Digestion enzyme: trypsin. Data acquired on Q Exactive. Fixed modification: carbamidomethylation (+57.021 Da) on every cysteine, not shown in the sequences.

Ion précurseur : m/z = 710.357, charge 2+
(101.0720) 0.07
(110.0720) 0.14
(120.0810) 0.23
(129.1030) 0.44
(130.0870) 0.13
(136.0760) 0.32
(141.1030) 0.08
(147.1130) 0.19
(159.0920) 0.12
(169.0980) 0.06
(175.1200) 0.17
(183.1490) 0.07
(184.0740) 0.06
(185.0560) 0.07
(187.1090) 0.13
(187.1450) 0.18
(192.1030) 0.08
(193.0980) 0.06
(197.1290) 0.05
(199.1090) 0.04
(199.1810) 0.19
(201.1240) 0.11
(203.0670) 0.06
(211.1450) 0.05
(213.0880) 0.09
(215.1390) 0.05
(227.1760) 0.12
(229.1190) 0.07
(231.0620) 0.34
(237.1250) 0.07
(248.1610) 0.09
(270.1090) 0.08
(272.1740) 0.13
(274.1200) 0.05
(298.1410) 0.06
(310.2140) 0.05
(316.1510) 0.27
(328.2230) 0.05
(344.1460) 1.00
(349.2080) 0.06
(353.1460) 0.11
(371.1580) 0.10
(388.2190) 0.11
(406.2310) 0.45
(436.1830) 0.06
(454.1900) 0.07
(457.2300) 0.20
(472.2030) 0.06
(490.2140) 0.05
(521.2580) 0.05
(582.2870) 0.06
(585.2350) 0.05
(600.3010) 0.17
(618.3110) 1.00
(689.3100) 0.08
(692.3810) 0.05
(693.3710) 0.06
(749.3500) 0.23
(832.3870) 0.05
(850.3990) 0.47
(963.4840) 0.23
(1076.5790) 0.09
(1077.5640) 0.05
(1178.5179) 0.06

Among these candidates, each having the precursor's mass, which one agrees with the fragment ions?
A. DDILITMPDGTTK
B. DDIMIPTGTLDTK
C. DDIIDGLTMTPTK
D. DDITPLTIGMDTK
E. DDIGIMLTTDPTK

The answer is A. b and y ion matches: 12 for A, 5 for B, 7 for C, 5 for D and 6 for E.

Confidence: very strong
Assignments:
- 129.1030: y1-H2O
- 130.0870: y1-NH3
- 147.1130: y1
- 187.1450: int IT-CO
- 197.1290: int IT-H2O
- 199.1810: int IL-CO
- 201.1240: int DI-CO
- 203.0670: a2
- 213.0880: int PD
- 215.1390: int IT
- 227.1760: int IL
- 229.1190: int DI
- 231.0620: b2
- 248.1610: y2
- 270.1090: int PDG
- 310.2140: int LIT-H2O
- 316.1510: a3
- 328.2230: int LIT
- 344.1460: b3
- 349.2080: y3
- 371.1580: int PDGT
- 388.2190: y4-H2O
- 406.2310: y4
- 457.2300: b4
- 472.2030: int PDGTT
- 521.2580: y5
- 600.3010: y6-H2O
- 618.3110: y6
- 749.3500: y7
- 832.3870: y8-H2O
- 850.3990: y8
- 963.4840: y9